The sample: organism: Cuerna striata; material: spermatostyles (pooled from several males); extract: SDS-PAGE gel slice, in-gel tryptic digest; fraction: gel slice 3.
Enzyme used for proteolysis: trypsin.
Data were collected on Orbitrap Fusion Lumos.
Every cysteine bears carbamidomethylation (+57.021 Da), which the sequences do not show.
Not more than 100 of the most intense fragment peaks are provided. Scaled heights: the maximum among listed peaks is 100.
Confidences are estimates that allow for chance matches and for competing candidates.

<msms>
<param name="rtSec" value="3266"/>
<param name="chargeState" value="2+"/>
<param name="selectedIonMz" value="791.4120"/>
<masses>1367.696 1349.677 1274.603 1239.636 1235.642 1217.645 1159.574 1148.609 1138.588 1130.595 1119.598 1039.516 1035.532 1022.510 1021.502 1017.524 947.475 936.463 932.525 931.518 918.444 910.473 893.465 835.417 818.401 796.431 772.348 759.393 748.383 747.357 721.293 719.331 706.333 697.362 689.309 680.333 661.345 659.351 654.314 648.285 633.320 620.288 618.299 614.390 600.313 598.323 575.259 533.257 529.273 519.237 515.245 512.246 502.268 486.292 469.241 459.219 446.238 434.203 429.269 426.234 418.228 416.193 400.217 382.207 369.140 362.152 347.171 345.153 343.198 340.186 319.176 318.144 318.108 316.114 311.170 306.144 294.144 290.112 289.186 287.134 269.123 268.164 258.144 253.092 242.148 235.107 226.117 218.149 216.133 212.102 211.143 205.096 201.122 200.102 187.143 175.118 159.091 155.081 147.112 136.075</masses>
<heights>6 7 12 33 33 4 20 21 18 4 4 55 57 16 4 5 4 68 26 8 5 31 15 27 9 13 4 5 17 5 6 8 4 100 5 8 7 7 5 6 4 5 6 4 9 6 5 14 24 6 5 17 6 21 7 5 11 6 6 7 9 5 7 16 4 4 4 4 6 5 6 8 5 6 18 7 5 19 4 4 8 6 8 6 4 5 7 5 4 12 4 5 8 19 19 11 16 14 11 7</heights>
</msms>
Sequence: AGAFSLVTSSKDEAAK
Chance of being right: 0.99
Formula: C68H112N18O25
Matched intensity: 33%
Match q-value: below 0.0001
Observed mass: 1580.809 Da
Annotated peaks: 147.112 = y1, 200.102 = b3, 201.122 = y2-NH3, 218.149 = y2, 289.186 = y3, 306.144 = internal AFS, 316.114 = internal DEA, 319.176 = a4, 347.171 = b4, 400.217 = y4-H2O, 416.193 = b5-H2O, 418.228 = y4, 434.203 = b5, 515.245 = y5-H2O, 529.273 = b6-H2O, 533.257 = y5, 661.345 = y6, 748.383 = y7, 835.417 = y8, 918.444 = y9-H2O, 936.463 = y9, 1017.524 = y10-H2O, 1035.532 = y10, 1130.595 = y11-H2O, 1148.609 = y11, 1217.645 = y12-H2O, 1235.642 = y12